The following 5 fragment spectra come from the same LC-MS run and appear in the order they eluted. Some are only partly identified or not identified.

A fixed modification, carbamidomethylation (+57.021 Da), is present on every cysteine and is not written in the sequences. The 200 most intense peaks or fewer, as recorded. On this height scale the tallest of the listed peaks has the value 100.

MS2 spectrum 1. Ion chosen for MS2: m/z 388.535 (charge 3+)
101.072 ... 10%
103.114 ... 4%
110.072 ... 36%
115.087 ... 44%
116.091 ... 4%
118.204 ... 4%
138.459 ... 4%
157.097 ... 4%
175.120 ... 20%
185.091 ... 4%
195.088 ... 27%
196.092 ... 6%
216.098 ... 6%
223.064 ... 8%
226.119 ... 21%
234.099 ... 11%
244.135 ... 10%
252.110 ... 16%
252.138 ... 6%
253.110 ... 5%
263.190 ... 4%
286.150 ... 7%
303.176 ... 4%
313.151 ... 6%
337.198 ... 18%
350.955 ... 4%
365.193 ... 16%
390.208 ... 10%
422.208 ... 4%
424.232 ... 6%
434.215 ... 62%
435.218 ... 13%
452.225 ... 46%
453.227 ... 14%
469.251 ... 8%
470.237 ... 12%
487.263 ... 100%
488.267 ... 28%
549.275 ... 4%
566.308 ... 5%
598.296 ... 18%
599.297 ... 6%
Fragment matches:
immonium Q 101.072
immonium H 110.072
internal SP-CO 157.097
y1 175.120
internal SP 185.091
b2 195.088
b2 13C 196.092
internal SQ 216.098
internal PQ 226.119
b3-H2O 234.099
y4²⁺ 244.135
b3 252.110
b3 13C 253.110
y2-NH3 286.150
y2 303.176
internal SPQ 313.151
a4 337.198
b4 365.193
y3 390.208
b9-H2O²⁺ 422.208
a5 424.232
b5-H2O 434.215
b5-H2O 13C 435.218
b5 452.225
b5 13C 453.227
y4-H2O 469.251
y4-NH3 470.237
y4 487.263
y4 13C 488.267
b6 549.275
y5-NH3 598.296
y5-NH3 13C 599.297
Best hit: HGGLSPQPSQR [99%]
Observed mass: 1162.583 Da

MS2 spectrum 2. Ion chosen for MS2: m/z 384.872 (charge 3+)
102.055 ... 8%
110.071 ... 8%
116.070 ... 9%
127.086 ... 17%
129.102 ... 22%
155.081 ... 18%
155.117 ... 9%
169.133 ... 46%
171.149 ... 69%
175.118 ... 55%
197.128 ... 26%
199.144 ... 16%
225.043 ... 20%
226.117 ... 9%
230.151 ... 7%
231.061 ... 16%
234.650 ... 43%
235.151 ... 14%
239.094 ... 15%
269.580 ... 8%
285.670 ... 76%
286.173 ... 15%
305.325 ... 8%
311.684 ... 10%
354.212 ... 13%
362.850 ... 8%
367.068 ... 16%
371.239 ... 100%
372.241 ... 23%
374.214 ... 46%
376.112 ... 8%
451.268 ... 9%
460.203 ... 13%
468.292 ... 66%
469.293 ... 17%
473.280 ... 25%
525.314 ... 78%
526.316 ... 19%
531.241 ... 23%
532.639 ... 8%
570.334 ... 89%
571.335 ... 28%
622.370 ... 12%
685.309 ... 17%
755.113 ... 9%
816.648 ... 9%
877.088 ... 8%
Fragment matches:
internal PG-CO 127.086
internal PG 155.081
internal PV-CO 169.133
y1 175.118
internal PV 197.128
internal APG 226.117
b2 230.151
internal DD 231.061
y4²⁺ 234.650
y4²⁺ 13C 235.151
y6²⁺ 311.684
y3-NH3 354.212
y3 371.239
y3 13C 372.241
y4-NH3 451.268
b4 460.203
y4 468.292
y4 13C 469.293
y5 525.314
y5 13C 526.316
b5 531.241
y6 622.370
b7 685.309
Best hit: TKDDAPGPPVR [99%]
Observed mass: 1151.594 Da

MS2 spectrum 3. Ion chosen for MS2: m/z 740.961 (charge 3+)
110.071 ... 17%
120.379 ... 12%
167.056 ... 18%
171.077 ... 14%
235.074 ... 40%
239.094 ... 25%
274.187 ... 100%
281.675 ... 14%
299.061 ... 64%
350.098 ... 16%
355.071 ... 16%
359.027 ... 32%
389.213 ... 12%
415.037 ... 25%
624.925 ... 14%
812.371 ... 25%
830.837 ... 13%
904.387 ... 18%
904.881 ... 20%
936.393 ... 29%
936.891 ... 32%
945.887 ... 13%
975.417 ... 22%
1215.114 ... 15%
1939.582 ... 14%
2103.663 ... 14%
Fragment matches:
immonium H 110.071
b2-CH4SO 171.077
b2 235.074
y2 274.187
b3 350.098
y3 389.213
y7 812.371
y14²⁺ 830.837
y16-CH4SO²⁺ 904.387
y16-CH4SO²⁺ 13C 904.881
y16²⁺ 936.393
y16²⁺ 13C 936.891
y8 975.417
Best hit: M(ox)SDPNM(ox)EANSHYGHNDDVR [90%]
Observed mass: 2219.861 Da

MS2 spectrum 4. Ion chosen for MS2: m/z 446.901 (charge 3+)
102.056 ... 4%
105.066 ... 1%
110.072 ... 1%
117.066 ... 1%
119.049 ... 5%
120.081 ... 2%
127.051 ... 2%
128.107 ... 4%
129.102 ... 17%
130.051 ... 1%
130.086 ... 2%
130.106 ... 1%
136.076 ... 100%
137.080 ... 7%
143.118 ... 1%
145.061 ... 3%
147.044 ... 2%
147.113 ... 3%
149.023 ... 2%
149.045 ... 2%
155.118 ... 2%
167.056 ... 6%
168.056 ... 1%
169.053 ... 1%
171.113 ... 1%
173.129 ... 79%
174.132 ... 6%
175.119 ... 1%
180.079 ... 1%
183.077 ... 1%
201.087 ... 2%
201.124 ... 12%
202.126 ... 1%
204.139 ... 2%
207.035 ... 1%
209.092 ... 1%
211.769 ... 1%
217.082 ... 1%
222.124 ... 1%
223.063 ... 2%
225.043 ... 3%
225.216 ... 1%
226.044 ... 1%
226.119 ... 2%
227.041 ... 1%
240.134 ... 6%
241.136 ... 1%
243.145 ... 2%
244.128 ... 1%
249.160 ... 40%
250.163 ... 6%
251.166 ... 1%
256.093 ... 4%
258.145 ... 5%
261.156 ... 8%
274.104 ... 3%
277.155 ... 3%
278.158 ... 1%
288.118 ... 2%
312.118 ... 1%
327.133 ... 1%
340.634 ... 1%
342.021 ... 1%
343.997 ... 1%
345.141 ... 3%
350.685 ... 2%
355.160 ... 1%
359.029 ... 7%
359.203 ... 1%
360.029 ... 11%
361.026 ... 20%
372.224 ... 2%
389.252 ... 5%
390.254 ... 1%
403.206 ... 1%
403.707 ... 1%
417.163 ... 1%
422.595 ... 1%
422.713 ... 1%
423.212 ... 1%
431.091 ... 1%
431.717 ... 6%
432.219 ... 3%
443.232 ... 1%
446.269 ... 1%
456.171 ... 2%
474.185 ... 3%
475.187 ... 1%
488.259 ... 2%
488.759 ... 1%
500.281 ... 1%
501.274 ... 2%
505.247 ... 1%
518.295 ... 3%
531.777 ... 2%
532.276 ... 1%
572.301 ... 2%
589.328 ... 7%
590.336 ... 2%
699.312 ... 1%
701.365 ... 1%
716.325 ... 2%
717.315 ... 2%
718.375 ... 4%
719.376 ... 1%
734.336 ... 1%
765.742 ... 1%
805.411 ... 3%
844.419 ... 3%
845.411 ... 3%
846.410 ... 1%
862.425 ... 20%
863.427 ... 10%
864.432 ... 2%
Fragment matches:
immonium E 102.056
internal GS-CO 117.066
internal GS-H2O 127.051
y1-H2O 129.102
y1-NH3 130.086
y1-H2O 13C 130.106
immonium Y 136.076
immonium Y 13C 137.080
internal IG-CO 143.118
internal GS 145.061
y1 147.113
internal IG 171.113
internal IS-CO 173.129
internal IS-CO 13C 174.132
internal EA-H2O 183.077
internal EA 201.087
internal IS 201.124
internal IS 13C 202.126
internal SE 217.082
internal EK-H2O 240.134
internal EK-H2O 13C 241.136
y2-H2O 243.145
y2-NH3 244.128
a2 249.160
a2 13C 250.163
a2 13C2 251.166
internal GSE-H2O 256.093
internal EK 258.145
y2 261.156
internal GSE 274.104
b2 277.155
b2 13C 278.158
internal SEA 288.118
internal GSEA 345.141
y6-H2O²⁺ 350.685
y3-NH3 372.224
y3 389.252
y3 13C 390.254
y7²⁺ 403.206
y7²⁺ 13C 403.707
internal SEAE 417.163
y8-H2O²⁺ 422.713
y8-H2O²⁺ 13C 423.212
y8²⁺ 431.717
y8²⁺ 13C 432.219
y9²⁺ 488.259
y9²⁺ 13C 488.759
y4-H2O 500.281
y4 518.295
y10²⁺ 531.777
y10²⁺ 13C 532.276
y5-NH3 572.301
y5 589.328
y5 13C 590.336
y6 718.375
y6 13C 719.376
y7 805.411
y8-H2O 844.419
y8 862.425
y8 13C 863.427
y8 13C2 864.432
Best hit: YISIGSEAEKNK [99%]
Observed mass: 1337.681 Da

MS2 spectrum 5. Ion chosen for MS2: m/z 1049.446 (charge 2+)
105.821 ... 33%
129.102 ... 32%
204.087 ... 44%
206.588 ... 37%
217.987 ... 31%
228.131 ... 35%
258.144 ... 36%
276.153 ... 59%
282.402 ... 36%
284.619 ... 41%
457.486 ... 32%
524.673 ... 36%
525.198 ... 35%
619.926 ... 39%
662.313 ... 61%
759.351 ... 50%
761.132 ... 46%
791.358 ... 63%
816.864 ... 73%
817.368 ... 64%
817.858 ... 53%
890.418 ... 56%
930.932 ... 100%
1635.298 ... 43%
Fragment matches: no ion series assigned
Best hit: no reliable match
Observed mass: 2096.877 Da

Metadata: The origin of the sample is Homo sapiens. Sample conditions: strain: THP-1; treatment: pull-down with TFF2-3xFlag bait; extract: Flag co-immunoprecipitation, excised SDS-PAGE band. The protein sample was treated with trypsin for digestion. Note that the data were acquired on Q Exactive HF with HCD fragmentation.